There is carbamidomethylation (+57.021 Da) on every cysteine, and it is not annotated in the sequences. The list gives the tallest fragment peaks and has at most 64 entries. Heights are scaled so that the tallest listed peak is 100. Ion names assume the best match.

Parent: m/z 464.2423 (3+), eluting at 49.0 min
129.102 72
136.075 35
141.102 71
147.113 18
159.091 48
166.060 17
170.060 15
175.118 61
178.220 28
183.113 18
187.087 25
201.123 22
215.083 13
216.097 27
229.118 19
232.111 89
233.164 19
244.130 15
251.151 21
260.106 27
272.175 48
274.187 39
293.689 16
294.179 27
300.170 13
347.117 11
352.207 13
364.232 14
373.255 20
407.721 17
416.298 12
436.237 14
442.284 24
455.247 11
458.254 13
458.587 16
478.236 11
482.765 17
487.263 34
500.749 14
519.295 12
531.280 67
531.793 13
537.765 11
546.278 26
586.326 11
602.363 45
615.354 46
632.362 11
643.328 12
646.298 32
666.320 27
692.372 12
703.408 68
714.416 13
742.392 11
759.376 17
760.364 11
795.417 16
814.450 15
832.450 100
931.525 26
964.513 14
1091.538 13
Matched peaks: 175.118 = y1, 416.298 = y3, 602.363 = y5, 703.408 = y6, 352.207 = y6++, 832.450 = y7, 931.525 = y8, 546.278 = y9++, 300.170 = b2, 407.721 = y7-H2O++, 537.765 = y9-NH3++, 272.175 = a2, 159.091 = immonium W
Peptide call: LWCVETGEIKR - 99%
Mods: only the fixed ones; Molecular formula: C61H99N17O18S; Matched intensity: 29%; Bond coverage: 7 of 10; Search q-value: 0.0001; From protein: Target of rapamycin complex subunit LST8 (MLST8, Q9BVC4); Protein's organism: Homo sapiens; Precursor neutral mass: 1389.705 Da; Order not fixed by the main ion series: L1-W2, G7-E8, I9-K10

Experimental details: organism=Homo sapiens. Sample details: material: retinal pigment epithelium, organelle-enriched fraction; clinical group: early AMD (Minnesota Grading System stage 2). The protease used was trypsin. Instrument used: Orbitrap Fusion Lumos.